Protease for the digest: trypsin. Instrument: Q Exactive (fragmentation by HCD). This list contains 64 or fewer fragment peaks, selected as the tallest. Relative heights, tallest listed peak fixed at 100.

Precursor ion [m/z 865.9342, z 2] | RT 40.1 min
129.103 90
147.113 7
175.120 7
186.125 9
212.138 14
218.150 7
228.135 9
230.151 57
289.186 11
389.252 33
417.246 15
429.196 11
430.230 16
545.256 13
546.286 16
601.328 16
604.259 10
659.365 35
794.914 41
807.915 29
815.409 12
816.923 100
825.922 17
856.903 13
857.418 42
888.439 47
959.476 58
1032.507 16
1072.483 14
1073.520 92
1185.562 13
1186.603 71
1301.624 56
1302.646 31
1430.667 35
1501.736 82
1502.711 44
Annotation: 147.113: y1 | 218.150: y2 | 289.186: y3 | 417.246: y4 | 546.286: y5 | 659.365: y6 | 888.439: y8 | 959.476: y9 | 1073.520: y10 | 1186.603: y11 | 1301.624: y12 | 1430.667: y13 | 815.409: y15++ | 230.151: b2 | 430.230: b4 | 545.256: b5 | 1072.483: b10 | 1185.562: b11 | 129.103: y1-H2O | 212.138: b2-H2O | 857.418: precursor-NH3++ | 228.135: int LN | 429.196: int AEDL
Match: TKAEDLNANDIEQAAK
Estimated confidence: firm
Mods: none
Elemental formula: C71H119N21O29
Monoisotopic mass: 1729.8483 Da
Mass error: +3.2 ppm
Share of listed intensity explained: 62%
Backbone bonds with an ion: 14 of 15
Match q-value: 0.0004
Residues the ladder does not order: N9-D10